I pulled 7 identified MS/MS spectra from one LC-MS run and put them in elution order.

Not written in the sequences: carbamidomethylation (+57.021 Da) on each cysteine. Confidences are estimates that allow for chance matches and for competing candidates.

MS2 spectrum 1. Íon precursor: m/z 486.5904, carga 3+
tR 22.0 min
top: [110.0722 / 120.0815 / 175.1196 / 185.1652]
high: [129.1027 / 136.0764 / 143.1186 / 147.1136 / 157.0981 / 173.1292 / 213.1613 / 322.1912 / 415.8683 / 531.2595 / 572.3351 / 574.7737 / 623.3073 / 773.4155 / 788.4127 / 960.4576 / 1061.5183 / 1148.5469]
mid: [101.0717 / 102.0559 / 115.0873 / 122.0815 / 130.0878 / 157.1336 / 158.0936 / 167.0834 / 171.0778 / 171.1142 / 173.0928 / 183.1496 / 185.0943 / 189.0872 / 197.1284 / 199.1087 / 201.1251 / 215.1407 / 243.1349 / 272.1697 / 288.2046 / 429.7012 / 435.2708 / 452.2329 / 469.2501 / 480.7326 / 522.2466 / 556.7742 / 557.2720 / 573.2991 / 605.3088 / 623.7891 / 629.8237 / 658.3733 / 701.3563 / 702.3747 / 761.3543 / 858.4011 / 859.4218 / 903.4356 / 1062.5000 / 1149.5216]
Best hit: VIPSTGDSEHLFR (prob. 0.99)
Molecular formula: C64H100N18O21 | Share of listed intensity explained: 55%
Fragment assignments: 175.1196 is y1+ | 322.1912 is y2+ | 435.2708 is y3+ | 572.3351 is y4+ | 788.4127 is y6+ | 903.4356 is y7+ | 960.4576 is y8+ | 480.7326 is y8++ | 1061.5183 is y9+ | 531.2595 is y9++ | 1148.5469 is y10+ | 574.7737 is y10++ | 623.3073 is y11++ | 415.8683 is y11+++ | 213.1613 is b2+ | 158.0936 is y1-NH3+ | 522.2466 is y9-H2O++ | 185.1652 is a2+ | 157.0981 is int(PS-CO) | 167.0834 is int(PS-H2O) | 171.0778 is int(ST-H2O) | 185.0943 is int(PS) | 189.0872 is int(ST) | 102.0559 is immonium E | 110.0722 is immonium H | 120.0815 is immonium F

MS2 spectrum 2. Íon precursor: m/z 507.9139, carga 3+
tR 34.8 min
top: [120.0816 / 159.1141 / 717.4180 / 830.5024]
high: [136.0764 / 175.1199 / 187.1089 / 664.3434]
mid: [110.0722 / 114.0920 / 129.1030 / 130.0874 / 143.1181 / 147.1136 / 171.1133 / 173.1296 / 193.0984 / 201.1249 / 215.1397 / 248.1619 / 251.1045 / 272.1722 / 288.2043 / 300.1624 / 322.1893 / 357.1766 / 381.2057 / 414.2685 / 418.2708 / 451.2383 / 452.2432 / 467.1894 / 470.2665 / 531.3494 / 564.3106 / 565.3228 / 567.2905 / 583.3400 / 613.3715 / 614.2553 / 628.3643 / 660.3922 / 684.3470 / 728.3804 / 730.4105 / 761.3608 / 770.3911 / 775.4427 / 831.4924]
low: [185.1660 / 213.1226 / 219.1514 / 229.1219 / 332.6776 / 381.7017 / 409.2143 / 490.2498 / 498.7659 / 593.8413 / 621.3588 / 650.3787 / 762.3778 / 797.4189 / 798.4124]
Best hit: HDDVFFPPSASFR (prob. 0.99)
Molecular formula: C71H96N18O20 | Share of listed intensity explained: 23%
Fragment assignments: 175.1199 is y1+ | 322.1893 is y2+ | 409.2143 is y3+ | 567.2905 is y5+ | 664.3434 is y6+ | 332.6776 is y6++ | 381.2057 is y7++ | 467.1894 is b4+ | 614.2553 is b5+ | 761.3608 is parent++ | 110.0722 is immonium H | 120.0816 is immonium F

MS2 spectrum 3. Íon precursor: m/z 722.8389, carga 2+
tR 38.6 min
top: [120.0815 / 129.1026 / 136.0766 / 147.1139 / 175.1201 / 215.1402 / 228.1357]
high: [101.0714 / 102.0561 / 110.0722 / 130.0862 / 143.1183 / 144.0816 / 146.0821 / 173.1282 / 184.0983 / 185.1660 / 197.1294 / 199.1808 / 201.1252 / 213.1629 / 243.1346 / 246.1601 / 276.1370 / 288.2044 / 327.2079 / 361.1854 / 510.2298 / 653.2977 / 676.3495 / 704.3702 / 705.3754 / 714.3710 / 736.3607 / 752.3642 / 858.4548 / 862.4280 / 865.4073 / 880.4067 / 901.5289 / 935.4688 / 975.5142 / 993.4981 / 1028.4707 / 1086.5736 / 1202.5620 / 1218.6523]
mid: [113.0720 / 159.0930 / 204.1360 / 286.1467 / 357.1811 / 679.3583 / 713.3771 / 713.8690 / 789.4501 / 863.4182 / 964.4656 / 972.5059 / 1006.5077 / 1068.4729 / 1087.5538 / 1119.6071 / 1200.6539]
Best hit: ELSSYEDFLDAR (prob. 0.99)
Molecular formula: C63H93N15O24 | Share of listed intensity explained: 25%
Fragment assignments: 175.1201 is y1+ | 246.1601 is y2+ | 361.1854 is y3+ | 736.3607 is y6+ | 865.4073 is y7+ | 1028.4707 is y8+ | 243.1346 is b2+ | 102.0561 is a1+ | 215.1402 is a2+ | 120.0815 is immonium F | 136.0766 is immonium Y

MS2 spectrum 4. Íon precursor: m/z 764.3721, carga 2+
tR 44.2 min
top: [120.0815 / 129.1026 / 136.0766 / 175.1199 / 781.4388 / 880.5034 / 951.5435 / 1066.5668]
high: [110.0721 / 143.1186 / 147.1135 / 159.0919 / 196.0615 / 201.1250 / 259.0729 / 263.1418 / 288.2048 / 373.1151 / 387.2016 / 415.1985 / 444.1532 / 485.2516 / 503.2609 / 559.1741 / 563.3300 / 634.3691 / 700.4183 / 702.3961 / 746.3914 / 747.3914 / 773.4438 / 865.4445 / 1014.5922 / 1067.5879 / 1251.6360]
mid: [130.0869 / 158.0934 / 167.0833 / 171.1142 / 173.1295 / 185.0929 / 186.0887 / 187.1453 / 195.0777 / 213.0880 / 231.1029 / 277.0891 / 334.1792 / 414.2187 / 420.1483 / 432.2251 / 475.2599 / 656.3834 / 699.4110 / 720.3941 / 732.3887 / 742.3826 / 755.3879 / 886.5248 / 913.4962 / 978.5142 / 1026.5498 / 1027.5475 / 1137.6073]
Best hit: EM(ox)NADAVFAFQLR (prob. 0.99)
Molecular formula: C67H102N18O21S | Share of listed intensity explained: 41%
Fragment assignments: 175.1199 is y1+ | 288.2048 is y2+ | 563.3300 is y4+ | 634.3691 is y5+ | 781.4388 is y6+ | 880.5034 is y7+ | 951.5435 is y8+ | 1066.5668 is y9+ | 1137.6073 is y10+ | 1251.6360 is y11+ | 277.0891 is b2+ | 158.0934 is y1-NH3+ | 213.0880 is b2-CH4SO+ | 259.0729 is b2-H2O+ | 373.1151 is b3-H2O+ | 444.1532 is b4-H2O+ | 559.1741 is b5-H2O+ | 120.0815 is immonium F

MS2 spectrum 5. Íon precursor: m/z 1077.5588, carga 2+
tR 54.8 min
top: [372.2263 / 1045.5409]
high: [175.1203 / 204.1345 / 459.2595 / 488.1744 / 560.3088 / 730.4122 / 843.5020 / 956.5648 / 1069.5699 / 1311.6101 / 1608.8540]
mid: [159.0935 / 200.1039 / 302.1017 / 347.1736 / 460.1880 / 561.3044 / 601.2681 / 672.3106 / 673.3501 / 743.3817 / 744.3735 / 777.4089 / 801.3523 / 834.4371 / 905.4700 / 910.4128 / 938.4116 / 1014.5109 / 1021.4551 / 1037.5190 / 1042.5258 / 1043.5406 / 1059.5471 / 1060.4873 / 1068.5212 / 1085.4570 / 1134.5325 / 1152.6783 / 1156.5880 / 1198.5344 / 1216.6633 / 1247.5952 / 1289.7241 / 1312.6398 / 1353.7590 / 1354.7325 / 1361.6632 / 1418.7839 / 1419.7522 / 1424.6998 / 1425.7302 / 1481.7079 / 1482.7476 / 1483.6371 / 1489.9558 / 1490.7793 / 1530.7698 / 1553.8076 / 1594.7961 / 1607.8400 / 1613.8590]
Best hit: DEGWLAEHM(ox)LILGITSPAGK (prob. 0.99)
Molecular formula: C96H152N24O30S | Share of listed intensity explained: 49%
Fragment assignments: 204.1345 is y2+ | 372.2263 is y4+ | 459.2595 is y5+ | 560.3088 is y6+ | 730.4122 is y8+ | 843.5020 is y9+ | 956.5648 is y10+ | 1353.7590 is y13+ | 1553.8076 is y15+ | 777.4089 is y15++ | 302.1017 is b3+ | 488.1744 is b4+ | 601.2681 is b5+ | 672.3106 is b6+ | 801.3523 is b7+ | 938.4116 is b8+ | 1085.4570 is b9+ | 1198.5344 is b10+ | 1311.6101 is b11+ | 1424.6998 is b12+ | 1481.7079 is b13+ | 1594.7961 is b14+ | 1134.5325 is b10-CH4SO+ | 460.1880 is a4+ | 910.4128 is a8+ | 159.0935 is immonium W

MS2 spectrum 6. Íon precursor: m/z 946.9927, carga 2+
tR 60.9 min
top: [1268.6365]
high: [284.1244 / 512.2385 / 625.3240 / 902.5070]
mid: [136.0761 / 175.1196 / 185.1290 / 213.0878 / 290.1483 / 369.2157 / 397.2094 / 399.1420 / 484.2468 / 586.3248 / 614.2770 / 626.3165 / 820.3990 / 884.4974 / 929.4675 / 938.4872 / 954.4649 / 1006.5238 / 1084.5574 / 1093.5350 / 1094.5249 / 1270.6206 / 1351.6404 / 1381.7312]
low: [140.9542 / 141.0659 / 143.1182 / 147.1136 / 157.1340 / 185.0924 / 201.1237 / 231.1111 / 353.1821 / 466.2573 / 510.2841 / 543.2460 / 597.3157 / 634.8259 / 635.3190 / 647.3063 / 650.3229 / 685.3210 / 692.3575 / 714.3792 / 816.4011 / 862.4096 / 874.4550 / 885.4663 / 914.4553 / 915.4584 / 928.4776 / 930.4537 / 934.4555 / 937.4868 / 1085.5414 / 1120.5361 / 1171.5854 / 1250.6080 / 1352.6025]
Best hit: LDPDAIPSPIQVIEDDR (prob. 0.90)
Molecular formula: C82H133N21O30 | Share of listed intensity explained: 50%
Fragment assignments: 175.1196 is y1+ | 290.1483 is y2+ | 647.3063 is y5+ | 1084.5574 is y9+ | 1171.5854 is y10+ | 1268.6365 is y11+ | 634.8259 is y11++ | 1381.7312 is y12+ | 512.2385 is b5+ | 625.3240 is b6+ | 626.3165 is y11-NH3++ | 201.1237 is a2+ | 938.4872 is parent-NH3++ | 284.1244 is int(PDA) | 369.2157 is int(AIPS) | 397.2094 is int(PDAI)

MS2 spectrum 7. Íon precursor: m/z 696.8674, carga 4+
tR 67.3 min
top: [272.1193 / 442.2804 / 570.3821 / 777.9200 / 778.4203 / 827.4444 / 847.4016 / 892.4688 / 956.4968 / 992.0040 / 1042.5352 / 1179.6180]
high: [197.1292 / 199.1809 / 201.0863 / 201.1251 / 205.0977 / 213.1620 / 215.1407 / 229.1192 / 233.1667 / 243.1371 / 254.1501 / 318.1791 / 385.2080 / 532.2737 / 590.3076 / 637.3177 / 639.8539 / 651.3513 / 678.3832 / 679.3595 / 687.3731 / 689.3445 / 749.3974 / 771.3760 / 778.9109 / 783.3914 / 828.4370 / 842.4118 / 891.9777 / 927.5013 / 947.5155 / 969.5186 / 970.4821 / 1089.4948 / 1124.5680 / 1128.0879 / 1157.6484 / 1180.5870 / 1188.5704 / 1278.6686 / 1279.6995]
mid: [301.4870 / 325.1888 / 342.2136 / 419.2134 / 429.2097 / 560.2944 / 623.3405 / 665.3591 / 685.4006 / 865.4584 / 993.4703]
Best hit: LVEM(ox)GPAGAQFLGPVIVEIPHFGSM(ox)R (prob. 0.90)
Molecular formula: C126H198N32O35S2 | Share of listed intensity explained: 25%
Fragment assignments: 205.0977 is y3++ | 847.4016 is y7+ | 1089.4948 is y9+ | 1188.5704 is y10+ | 651.3513 is y11++ | 749.3974 is y13++ | 777.9200 is y14++ | 213.1620 is b2+ | 771.3760 is b8+ | 842.4118 is b9+ | 970.4821 is b10+ | 783.3914 is y7-CH4SO+ | 1179.6180 is b23-H2O++ | 778.4203 is y14++ isotope

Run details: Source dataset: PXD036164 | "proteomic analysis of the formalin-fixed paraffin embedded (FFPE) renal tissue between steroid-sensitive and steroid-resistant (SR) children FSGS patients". Origin (species): Homo sapiens. Experimental condition: material: kidney biopsy, formalin-fixed paraffin-embedded; clinical group: focal segmental glomerulosclerosis (children). Cleavage enzyme: trypsin. The mass spectrometer used was Q Exactive HF, with HCD as the fragmentation method.